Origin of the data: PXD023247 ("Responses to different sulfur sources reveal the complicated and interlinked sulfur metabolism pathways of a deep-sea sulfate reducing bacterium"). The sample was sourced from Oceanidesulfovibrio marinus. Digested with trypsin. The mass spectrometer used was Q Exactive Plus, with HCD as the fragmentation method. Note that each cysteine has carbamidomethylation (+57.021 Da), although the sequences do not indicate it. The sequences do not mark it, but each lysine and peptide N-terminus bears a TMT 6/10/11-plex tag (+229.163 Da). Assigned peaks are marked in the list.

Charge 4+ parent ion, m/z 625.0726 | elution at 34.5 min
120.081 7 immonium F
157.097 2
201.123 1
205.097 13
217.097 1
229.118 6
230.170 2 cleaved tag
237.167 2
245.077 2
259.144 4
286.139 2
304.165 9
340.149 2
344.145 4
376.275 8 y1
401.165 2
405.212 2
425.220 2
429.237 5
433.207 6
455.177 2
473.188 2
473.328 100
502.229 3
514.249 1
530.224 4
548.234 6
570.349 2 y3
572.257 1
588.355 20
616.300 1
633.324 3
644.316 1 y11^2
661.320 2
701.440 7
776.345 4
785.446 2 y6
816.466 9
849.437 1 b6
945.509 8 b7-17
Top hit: M[+15.9949]TTVNGLFTCADGVGASGHK
Conf.: probable
Calculated mass: 2496.2507 Da
Mass error: +4.2 ppm
Explained intensity: 12%
Bonds covered: 5 of 19
Stretches of unproven order: M1-G6, L7-T9, C10-V14, G15-S17, G18-H19